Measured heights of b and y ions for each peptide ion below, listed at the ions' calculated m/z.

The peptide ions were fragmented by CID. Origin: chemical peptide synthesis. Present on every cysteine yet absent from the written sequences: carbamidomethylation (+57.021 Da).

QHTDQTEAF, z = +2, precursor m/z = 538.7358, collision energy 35
166.086/23 [y1]
237.123/46 [y2]
356.156/3 [b6^2]
366.166/6 [y3]
367.172/4 [b3]
420.678/18 [b7^2]
456.196/100 [b8^2]
467.214/17 [y4]
474.707/7 [y8^2]
482.199/5 [b4]
595.272/3 [y5]
610.258/9 [b5]
710.299/2 [y6]
711.306/9 [b6]
811.347/2 [y7]
840.348/67 [b7]
911.385/45 [b8]

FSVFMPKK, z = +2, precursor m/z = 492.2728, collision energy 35
147.113/3 [y1]
235.108/24 [b2]
275.208/3 [y2]
334.176/8 [b3]
372.261/33 [y3]
375.223/16 [y6^2]
418.739/15 [y7^2]
419.220/5 [b7^2]
481.245/7 [b4]
503.301/24 [y4]
612.285/5 [b5]
650.369/100 [y5]
709.338/2 [b6]
749.438/74 [y6]
836.470/24 [y7]
837.433/14 [b7]

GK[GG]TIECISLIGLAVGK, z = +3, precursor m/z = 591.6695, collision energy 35
187.624/1 [y4^2]
201.111/2 [b3^2]
204.134/9 [y2]
244.166/1 [y5^2]
300.167/4 [b2]
303.203/10 [y3]
329.218/7 [y7^2]
374.240/12 [y4]
385.760/4 [y8^2]
401.214/2 [b3]
402.189/2 [b6^2]
429.276/6 [y9^2]
458.731/10 [b7^2]
485.818/4 [y10^2]
487.324/17 [y5]
502.247/12 [b8^2]
514.298/8 [b4]
544.345/100 [y6]
558.790/29 [b9^2]
565.834/12 [y11^2]
615.332/40 [b10^2]
630.355/4 [y12^2]
643.341/13 [b5]
657.429/50 [y7]
686.897/4 [y13^2]
700.384/12 [b12^2]
735.903/10 [b13^2]
737.421/3 [y14^2]
770.513/12 [y8]
785.437/14 [b14^2]
803.372/5 [b6]
813.948/1 [b15^2]
857.545/17 [y9]
858.490/7 [y15^2]
916.456/9 [b7]
970.630/2 [y10]
1003.488/3 [b8]
1116.572/6 [b9]

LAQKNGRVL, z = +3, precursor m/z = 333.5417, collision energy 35
185.128/15 [b2]
279.672/2 [y5^2]
313.187/1 [b3]
343.719/4 [y6^2]
407.748/73 [y7^2]
434.262/6 [b8^2]
443.267/100 [y8^2]
558.336/2 [y5]

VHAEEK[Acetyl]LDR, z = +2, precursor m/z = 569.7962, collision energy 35
175.119/3 [y1]
237.135/39 [b2]
290.146/5 [y2]
308.172/11 [b3]
403.230/3 [y3]
437.214/4 [b4]
520.262/64 [y8^2]
573.336/2 [y4]
702.378/10 [y5]
736.362/3 [b6]
831.421/22 [y6]
849.446/3 [b7]
902.458/100 [y7]
964.473/7 [b8]

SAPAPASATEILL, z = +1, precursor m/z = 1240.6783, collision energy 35
424.219/2 [b5]
495.256/5 [b6]
582.288/1 [b7]
653.325/6 [b8]
746.429/2 [y7]
754.373/4 [b9]
883.416/24 [b10]
914.519/50 [y9]
985.556/1 [y10]
996.500/100 [b11]
1082.609/100 [y11]
1109.584/95 [b12]

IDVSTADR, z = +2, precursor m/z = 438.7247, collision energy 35
175.119/8 [y1]
229.118/53 [b2]
290.146/4 [y2]
324.669/6 [y6^2]
328.187/30 [b3]
361.183/16 [y3]
382.183/1 [y7^2]
415.219/10 [b4]
462.231/31 [y4]
516.266/4 [b5]
549.263/83 [y5]
587.304/2 [b6]
648.331/100 [y6]
702.330/4 [b7]
763.358/16 [y7]

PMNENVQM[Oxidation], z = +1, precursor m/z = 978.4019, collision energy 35
294.112/4 [y2]
343.143/9 [b3]
393.180/2 [y3]
472.186/22 [b4]
507.223/5 [y4]
586.229/25 [b5]
636.266/3 [y5]
685.297/100 [b6]
750.309/11 [y6]
813.356/60 [b7]
881.349/2 [y7]

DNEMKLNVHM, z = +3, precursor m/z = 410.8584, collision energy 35
150.058/2 [y1]
230.077/14 [b2]
250.618/3 [y4^2]
287.117/3 [y2]
307.160/6 [y5^2]
359.120/6 [b3]
366.173/2 [b6^2]
371.207/38 [y6^2]
386.186/9 [y3]
436.728/60 [y7^2]
472.729/4 [b8^2]
490.160/2 [b4]
500.229/15 [y4]
501.249/100 [y8^2]
541.258/9 [b9^2]
558.270/21 [y9^2]
613.313/5 [y5]

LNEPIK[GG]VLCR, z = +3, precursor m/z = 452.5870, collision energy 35
175.119/17 [y1]
224.620/9 [y3^2]
228.134/24 [b2]
274.155/7 [y4^2]
335.150/69 [y2]
357.177/39 [b3]
395.224/82 [y5^2]
405.229/36 [b6^2]
448.234/36 [y3]
500.292/60 [y7^2]
511.306/15 [b8^2]
547.302/100 [y4]
564.813/66 [y8^2]
567.314/70 [b5]
591.321/6 [b9^2]
621.835/41 [y9^2]
789.440/2 [y5]
809.452/9 [b6]
908.520/6 [b7]
999.577/2 [y7]

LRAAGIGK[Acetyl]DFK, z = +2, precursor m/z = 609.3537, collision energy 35
270.192/2 [b2]
294.181/34 [y2]
341.230/1 [b3]
409.208/4 [y3]
412.267/3 [b4]
462.767/2 [b9^2]
469.288/2 [b5]
552.812/1 [y10^2]
579.314/2 [y4]
582.372/12 [b6]
636.335/8 [y5]
639.394/3 [b7]
749.419/2 [y6]
806.441/4 [y7]
809.499/11 [b8]
877.478/3 [y8]
924.526/100 [b9]
948.515/10 [y9]
1071.595/15 [b10]

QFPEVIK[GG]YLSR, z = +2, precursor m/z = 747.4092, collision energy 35
262.151/12 [y2]
276.134/4 [b2]
375.235/7 [y3]
496.798/2 [y7^2]
538.298/21 [y4]
561.319/1 [y8^2]
601.298/5 [b5]
609.846/100 [y9^2]
660.353/2 [b10^2]
683.380/5 [y10^2]
714.382/6 [b6]
780.436/31 [y5]
893.520/21 [y6]
956.520/3 [b7]
992.589/7 [y7]
1119.583/1 [b8]
1121.631/2 [y8]
1218.684/24 [y9]
1232.667/3 [b9]
1319.699/4 [b10]

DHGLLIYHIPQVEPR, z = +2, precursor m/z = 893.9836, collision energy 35
272.172/7 [y2]
310.115/4 [b3]
401.214/3 [y3]
406.719/1 [b7^2]
423.199/7 [b4]
500.283/1 [y4]
536.283/14 [b5]
580.317/1 [b10^2]
649.367/21 [b6]
682.888/1 [y11^2]
725.394/73 [y6]
739.430/6 [y12^2]
767.941/23 [y13^2]
812.430/16 [b7]
836.470/100 [y14^2]
838.478/22 [y7]
949.489/16 [b8]
975.537/32 [y8]
1062.573/44 [b9]
1138.600/39 [y9]
1251.684/20 [y10]
1287.684/1 [b11]
1364.769/9 [y11]
1386.753/4 [b12]
1477.853/1 [y12]
1515.795/11 [b13]
1534.874/2 [y13]

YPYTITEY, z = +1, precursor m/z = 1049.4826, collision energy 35
412.171/4 [y3]
424.187/16 [b3]
525.255/26 [y4]
626.303/8 [y5]
638.318/55 [b5]
739.366/27 [b6]
789.367/5 [y6]
868.409/100 [b7]
886.419/32 [y7]